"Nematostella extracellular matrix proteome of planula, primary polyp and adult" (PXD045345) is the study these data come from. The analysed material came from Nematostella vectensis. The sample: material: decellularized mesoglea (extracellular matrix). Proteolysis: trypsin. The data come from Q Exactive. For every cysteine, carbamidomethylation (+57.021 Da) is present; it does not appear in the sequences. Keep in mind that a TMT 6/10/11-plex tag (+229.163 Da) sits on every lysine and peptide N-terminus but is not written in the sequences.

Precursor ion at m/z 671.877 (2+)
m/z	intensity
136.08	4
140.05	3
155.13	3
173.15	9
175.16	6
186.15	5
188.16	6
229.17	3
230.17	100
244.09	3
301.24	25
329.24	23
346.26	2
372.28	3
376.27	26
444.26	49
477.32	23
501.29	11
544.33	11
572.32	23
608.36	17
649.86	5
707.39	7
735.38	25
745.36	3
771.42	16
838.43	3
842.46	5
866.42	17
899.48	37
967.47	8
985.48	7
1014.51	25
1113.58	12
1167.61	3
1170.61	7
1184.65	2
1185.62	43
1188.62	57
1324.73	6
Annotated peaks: 376.27 [y1]; 477.32 [y2]; 608.36 [y3]; 771.42 [y4]; 842.46 [y5]; 899.48 [y6]; 1014.51 [y7]; 329.24 [b1]; 444.26 [b2]; 501.29 [b3]; 572.32 [b4]; 735.38 [b5]; 866.42 [b6]; 967.47 [b7]; 301.24 [a1]; 544.33 [a4]; 707.39 [a5]; 838.43 [a6]; 244.09 [int(DGA)]; 136.08 [immonium Y]; 230.17 [tag ion]
Call: VDGAYMTK
Match confidence: secure
Other candidates: none close
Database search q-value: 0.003
Protein's organism: Homo sapiens
Measured neutral mass: 1341.739 Da
Order not shown by the fragments: none